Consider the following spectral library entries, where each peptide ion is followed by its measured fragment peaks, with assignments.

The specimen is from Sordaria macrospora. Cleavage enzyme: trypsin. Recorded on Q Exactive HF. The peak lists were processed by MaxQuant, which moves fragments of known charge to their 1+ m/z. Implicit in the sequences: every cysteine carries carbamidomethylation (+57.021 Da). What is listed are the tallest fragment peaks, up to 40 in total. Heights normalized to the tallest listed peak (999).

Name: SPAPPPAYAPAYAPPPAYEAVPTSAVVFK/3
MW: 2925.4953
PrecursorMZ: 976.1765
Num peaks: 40
294.181 61 y2
363.203 84 PAPP internal
393.249 44 y3
526.267 83 PPPAY internal
597.304 127 PPPAYA internal
655.309 72 PPPAYE internal
726.347 71
728.359 61
739.900 31 y14 2+
765.394 63
775.392 65
781.390 31 b8
825.418 118
848.490 290 y8
852.426 159 b9
928.460 32
947.564 36 y9
949.483 38 b10
999.492 101
1018.595 53 y10
1020.512 155 b11
1020.520 37
1070.521 31
1086.535 31
1147.637 57 y11
1163.569 41
1183.575 123 b12
1183.588 49
1226.614 43 a13
1254.615 510 b13
1310.707 33 y12
1351.660 34 b14
1379.713 54
1478.791 159 y14
1486.765 93
1575.843 597 y15
1672.894 999 y16
1952.983 66
2649.250 74
2713.246 59
Estimated probability: 99%

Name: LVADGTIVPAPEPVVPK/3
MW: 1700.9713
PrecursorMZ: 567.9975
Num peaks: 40
120.081 149
129.102 86 y1-H2O
141.102 198 PA-CO internal
147.113 75 y1
169.097 203 PA internal
169.134 68 VP-CO internal
183.149 149
185.165 386 a2
197.128 142 VP internal
199.108 97 PE-CO internal
211.145 77
213.160 195 b2
227.103 199 PE internal
233.165 121
244.166 287 y2
296.196 182 PVV internal
324.154 66 PEP internal
327.129 128
369.176 77
395.188 129
423.224 167 PEPV internal
427.718 85
440.212 125
463.236 75
522.293 328 PEPVV internal
539.279 243 b6-H2O
539.356 348 y5
557.294 170 b6
591.313 81 PAPEPV internal
652.366 202 b7-H2O
670.379 147 b7
690.382 246
717.368 86
765.451 999 y7
812.444 74
836.479 108
854.422 102
875.500 91
925.491 258
933.541 811 y9
Estimated probability: 99%

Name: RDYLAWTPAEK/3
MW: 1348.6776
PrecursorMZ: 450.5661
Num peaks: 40
102.056 39 imm(E)
110.072 110
120.081 240
129.102 252 y1-H2O
130.065 639
130.086 110 y1-NH3
132.081 67
136.076 211 imm(Y)
141.102 90 PA-CO internal
147.113 221 y1
159.092 666 imm(W)
169.098 166 PA internal
171.113 86
175.119 126
185.166 73
187.087 122
187.144 75
222.626 125 y4 2+
240.134 79
258.146 195 y2-H2O
272.135 233 b2
276.155 168 y2
298.141 241 PAE internal
347.192 147 y3
399.185 42 TPAE internal
407.204 92 a3
414.722 67
435.198 648 b3
444.245 999 y4
520.290 238 a4
527.284 91 y5-H2O
545.292 314 y5
548.283 638 b4
591.325 355 a5
601.811 137
619.321 833 b5
625.343 62
731.374 226 y6
777.400 214 a6
805.397 172 b6
Estimated probability: 99%

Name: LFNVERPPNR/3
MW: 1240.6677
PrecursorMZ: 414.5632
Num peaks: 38
86.097 198 imm(L/I)
112.087 11 imm(R-NH3)
120.081 214 imm(F)
120.091 11
129.102 11
136.076 11
158.093 10 y1-NH3
159.092 30
175.119 122 y1
186.124 58
187.144 65
233.165 159 a2
261.159 13 b2
262.118 25 FN internal
302.145 12
344.977 63
466.240 13 y4-NH3
482.751 68 y8-NH3 2+
483.265 153 y4
499.266 23 NVER internal
507.734 22
541.345 27
564.699 11
622.337 12 y5-NH3
626.436 13
639.369 65 y5
654.430 12
672.441 23
751.383 68 y6-NH3
768.411 35 y6
807.427 11
811.517 77
828.542 999
867.481 92 y7
981.524 658 y8
992.495 38
1111.564 41 y9-NH3
1128.591 555 y9
Estimated probability: 99%

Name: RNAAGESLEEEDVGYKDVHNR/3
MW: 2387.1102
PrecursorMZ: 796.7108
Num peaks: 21
384.709 23 y6 2+
426.220 23 y3
525.289 59 y4
599.289 36 b6
640.318 60 y5
666.321 23 y11 2+
686.324 33 b7
768.413 46 y6
799.407 49 b8
928.445 56 b9
931.479 22 y7
988.495 176 y8
1057.491 33 b10
1087.565 112 y9
1202.590 16 y10
1301.563 130 b12
1400.631 16 b13
1457.656 24 b14
1863.848 46 b17
2370.097 135
2388.117 999 precursor
Estimated probability: 99%

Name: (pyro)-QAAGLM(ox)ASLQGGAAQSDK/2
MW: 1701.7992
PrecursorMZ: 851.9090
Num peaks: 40
129.102 148 y1-H2O
136.076 99
147.113 134 y1
219.080 115 M(ox)A internal
234.146 146
242.150 162 LQ internal
254.114 136 b3
262.140 87 y2
288.100 81
311.135 555 b4
318.148 85 GLM(ox) internal
349.173 228 y3
389.184 110 AGLM(ox) internal
396.224 424 a5
398.130 90
406.193 153
424.219 999 b5
477.229 141 y4
521.221 124
548.268 249 y5
571.254 770 b6
619.302 102 y6
634.307 224
642.295 170 b7
676.324 178 y7
711.319 150 b8-H2O
733.350 825 y8
745.338 200
762.360 91
844.380 327 y9-NH3
861.410 313 y9
875.457 158
876.441 140
974.496 329 y10
975.488 143
1061.526 722 y11
1132.563 644 y12
1215.579 173
1247.581 83
1279.615 147
Estimated probability: 99%